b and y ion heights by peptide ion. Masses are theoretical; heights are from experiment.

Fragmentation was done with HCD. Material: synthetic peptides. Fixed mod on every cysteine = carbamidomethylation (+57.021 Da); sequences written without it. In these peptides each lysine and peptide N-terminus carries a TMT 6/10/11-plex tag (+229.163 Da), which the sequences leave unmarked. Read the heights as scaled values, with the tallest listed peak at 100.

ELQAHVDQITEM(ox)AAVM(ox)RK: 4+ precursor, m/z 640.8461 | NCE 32
BEGIN PEAKS
876.96(13) y13++
827.43(29) y12++
808.45(5) b5
769.92(11) y11++
747.39(5) b11++
705.89(16) y10++
682.87(3) b10++
671.39(53) b4
649.34(24) y9++
632.35(24) b9++
630.66(5) y14+++
600.36(16) b3
598.82(5) y8++
575.81(39) b8++
534.30(5) y7++
511.78(53) b7++
454.26(26) b6++
404.73(100) b5++
376.28(5) y1
END PEAKS

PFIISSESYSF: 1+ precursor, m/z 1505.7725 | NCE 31
BEGIN PEAKS
1340.69(17) b10
1253.66(15) b9
1090.60(43) b8
1003.57(44) b7
874.52(17) b6
787.49(37) b5
700.46(75) b4
587.38(100) b3
474.29(59) b2
END PEAKS

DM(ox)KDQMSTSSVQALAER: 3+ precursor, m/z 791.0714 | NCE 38
BEGIN PEAKS
1997.01(3) b14
1522.72(10) y14
1407.69(46) y13
1279.63(21) y12
1148.59(46) y11
1099.05(5) b16++
1061.56(36) y10
960.51(38) y9
942.47(10) b13++
940.49(20) y15++
906.95(13) b12++
873.48(26) y8
842.92(11) b11++
793.38(18) b10++
786.45(25) y7
749.87(7) b9++
706.35(7) b8++
687.38(28) y6
655.83(5) b7++
612.31(11) b6++
559.32(21) y5
546.79(18) b5++
488.28(13) y4
482.76(38) b4++
425.25(2) b3++
375.20(16) y3
345.20(46) b1
304.16(8) y2
175.12(100) y1
END PEAKS

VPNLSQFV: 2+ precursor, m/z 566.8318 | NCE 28
BEGIN PEAKS
1015.58(6) b7
868.51(100) b6
740.45(39) b5
653.42(41) b4
540.33(46) b3
329.24(16) b1
265.15(60) y2
118.09(6) y1
END PEAKS

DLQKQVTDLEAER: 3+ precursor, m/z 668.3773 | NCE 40
BEGIN PEAKS
1060.53(8) y9
932.47(11) y8
915.01(16) b12++
850.49(10) b11++
833.40(21) y7
829.97(20) y12++
814.97(26) b10++
773.43(7) y11++
750.45(19) b9++
732.35(9) y6
709.40(9) y10++
693.90(100) b8++
636.39(16) b7++
617.33(80) y5
586.34(23) b3
585.87(25) b6++
536.33(40) b5++
504.24(7) y4
472.30(26) b4++
458.28(21) b2
375.20(38) y3
345.20(47) b1
304.16(6) y2
175.12(67) y1
END PEAKS

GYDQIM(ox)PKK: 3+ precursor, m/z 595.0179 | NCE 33
BEGIN PEAKS
953.46(5) b6
830.59(26) y3
806.42(24) b5
748.93(5) y8++
704.39(8) b8++
693.34(29) b4
667.40(8) y7++
609.89(68) y6++
565.28(100) b3
545.86(8) y5++
489.31(18) y4++
450.26(5) b2
415.80(53) y3++
376.28(24) y1
287.19(5) b1
END PEAKS

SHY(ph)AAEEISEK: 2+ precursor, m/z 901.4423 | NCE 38
BEGIN PEAKS
1485.68(13) y10
1426.61(8) b10
1348.62(16) y9
1210.53(23) b8
1105.59(44) y8
1097.45(43) b7
1034.56(36) y7
968.41(27) b6
963.52(30) y6
839.37(24) b5
834.48(31) y5
768.33(27) b4
743.34(18) y10++
705.43(38) y4
697.29(38) b3
592.35(80) y3
549.23(6) b7++
505.32(35) y2
454.26(60) b2
376.28(100) y1
317.20(63) b1
END PEAKS

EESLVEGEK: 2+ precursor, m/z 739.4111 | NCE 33
BEGIN PEAKS
1119.61(20) y8
1102.55(26) b8
990.57(25) y7
973.50(9) b7
916.48(51) b6
903.53(19) y6
790.45(39) y5
787.44(58) b5
691.38(70) y4
688.37(55) b4
575.29(36) b3
562.34(83) y3
505.32(14) y2
488.26(52) b2
376.28(100) y1
359.21(48) b1
END PEAKS

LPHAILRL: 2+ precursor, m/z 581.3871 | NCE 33
BEGIN PEAKS
874.57(3) b6
819.52(100) y7
761.49(6) b5
722.47(3) y6
648.40(6) b4
585.41(5) y5
577.37(5) b3
515.84(19) b7++
437.79(6) b6++
410.26(10) y7++
401.29(2) y3
381.25(12) b5++
361.74(3) y6++
343.25(83) b1
324.71(18) b4++
288.20(1) y2
132.10(2) y1
END PEAKS

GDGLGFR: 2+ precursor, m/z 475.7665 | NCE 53
BEGIN PEAKS
664.34(1) y6
629.35(10) b5
572.32(18) b4
549.31(24) y5
492.29(3) y4
459.24(100) b3
402.22(90) b2
379.21(8) y3
322.19(6) y2
287.19(12) b1
175.12(76) y1
END PEAKS

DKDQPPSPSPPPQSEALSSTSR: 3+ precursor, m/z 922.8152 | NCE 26
BEGIN PEAKS
1540.76(12) y15
1410.76(18) b9
1356.68(12) y13
1259.62(12) y12
1226.68(12) b7
1162.57(6) y11
945.54(24) b4
911.45(35) y18++
817.48(6) b3
770.88(12) y15++
754.41(6) b10++
705.89(47) b9++
678.84(100) y13++
630.31(12) y12++
613.84(35) b7++
521.80(18) b5++
473.27(18) b4++
409.24(35) b3++
END PEAKS

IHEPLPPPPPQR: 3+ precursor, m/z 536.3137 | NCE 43
BEGIN PEAKS
916.55(5) b6
819.49(9) b5
788.44(28) y7
706.41(17) b4
691.39(56) y6
609.36(74) b3
594.34(100) y5
497.28(71) y4
480.31(72) b2
458.78(2) b6++
410.25(4) b5++
400.23(28) y3
353.71(80) b4++
346.20(23) y6++
343.25(87) b1
305.18(35) b3++
303.18(4) y2
297.67(32) y5++
249.15(24) y4++
240.66(26) b2++
175.12(41) y1
END PEAKS

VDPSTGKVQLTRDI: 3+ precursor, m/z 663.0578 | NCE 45
BEGIN PEAKS
928.54(2) b13++
844.49(3) y7
792.97(2) b11++
786.42(2) b6
772.45(21) y12++
745.42(3) y6
742.45(2) b10++
729.40(2) b5
723.93(2) y11++
685.91(9) b9++
680.41(2) y10++
629.89(2) y9++
628.35(5) b4
621.88(7) b8++
617.36(3) y5
572.34(15) b7++
541.32(3) b3
504.28(6) y4
444.27(100) b2
403.23(4) y3
329.24(24) b1
247.13(2) y2
132.10(2) y1
END PEAKS

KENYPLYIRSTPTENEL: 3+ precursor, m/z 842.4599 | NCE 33
BEGIN PEAKS
1532.80(18) y13
1435.74(4) y12
1322.66(10) y11
1203.71(3) b6
1197.64(8) b16++
1159.60(8) y10
1133.12(29) b15++
1076.10(35) b14++
1046.51(5) y9
1011.57(14) b13++
993.58(14) b4
912.52(18) b11++
862.00(6) b10++
830.51(15) b3
818.48(9) b9++
766.90(1) y13++
740.43(14) b8++
716.47(4) b2
702.33(13) y6
683.89(32) b7++
602.36(44) b6++
587.43(8) b1
545.82(24) b5++
497.29(100) b4++
415.76(86) b3++
375.19(8) y3
358.74(35) b2++
294.22(6) b1++
261.14(4) y2
132.10(14) y1
END PEAKS